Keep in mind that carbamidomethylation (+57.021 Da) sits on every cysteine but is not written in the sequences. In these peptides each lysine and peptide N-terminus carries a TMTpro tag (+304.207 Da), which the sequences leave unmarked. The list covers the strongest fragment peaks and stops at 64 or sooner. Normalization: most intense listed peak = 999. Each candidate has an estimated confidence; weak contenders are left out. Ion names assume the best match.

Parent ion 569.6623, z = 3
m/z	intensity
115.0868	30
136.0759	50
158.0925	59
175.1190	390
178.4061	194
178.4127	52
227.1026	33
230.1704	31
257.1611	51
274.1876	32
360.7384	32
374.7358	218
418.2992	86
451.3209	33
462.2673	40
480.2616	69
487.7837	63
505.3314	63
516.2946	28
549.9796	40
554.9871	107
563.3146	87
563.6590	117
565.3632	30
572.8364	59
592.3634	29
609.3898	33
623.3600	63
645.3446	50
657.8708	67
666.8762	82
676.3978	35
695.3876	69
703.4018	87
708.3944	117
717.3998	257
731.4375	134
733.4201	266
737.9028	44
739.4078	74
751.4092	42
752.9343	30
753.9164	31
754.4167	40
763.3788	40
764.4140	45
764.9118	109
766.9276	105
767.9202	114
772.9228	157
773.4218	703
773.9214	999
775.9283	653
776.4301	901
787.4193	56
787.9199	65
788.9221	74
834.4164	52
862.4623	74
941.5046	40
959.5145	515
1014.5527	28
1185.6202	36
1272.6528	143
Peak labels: y1-NH3 158.0925; y1 175.1190; internal PE 227.1026; y2-NH3 257.1611; y2 274.1876; b4(2+) 374.7358; b1 418.2992; y4 462.2673; y9(2+) 480.2616; b6(2+) 487.7837; b2 505.3314; b7(2+) 516.2946; y5 563.3146; precursor-H2O(3+) 563.6590; b8(2+) 572.8364; b3 592.3634; b9(2+) 623.3600; y12(2+) 645.3446; b10-H2O(2+) 657.8708; b10(2+) 666.8762; y6 676.3978; b11-H2O(2+) 708.3944; b11(2+) 717.3998; b4-NH3 731.4375; y7 733.4201; b12(2+) 766.9276; y8 862.4623; y9-H2O 941.5046; y9 959.5145; b7-NH3 1014.5527; y11-NH3 1185.6202; y12-NH3 1272.6528
Interpretation: ISSRPEGLTSTVR (confident, 99%)
Modifications: only the fixed ones
Molecular formula: C66[13C]7H128N20[15N]2O24
Share of listed intensity explained: 41%
Cleavages seen: 12 of 12
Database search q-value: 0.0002
Protein match: Tectonin beta-propeller repeat-containing protein 2 (TECPR2, O15040)
Position in protein: 351-363
Organism: Homo sapiens
Observed mass: 1705.965 Da
Order not shown by the fragments: none

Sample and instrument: This one is from Homo sapiens. Sample conditions: strain: HCT116; material: cell lysate; extract: soluble fraction after 48-58 °C heat gradient; multiplexed treatments: water control, O-acetyl-ADP-ribose, ADP-ribose, nicotinamide, NAD, AMP (1 mM each). Proteins were cut into peptides with trypsin. The spectra come from Orbitrap Fusion Lumos, and fragmentation was by HCD.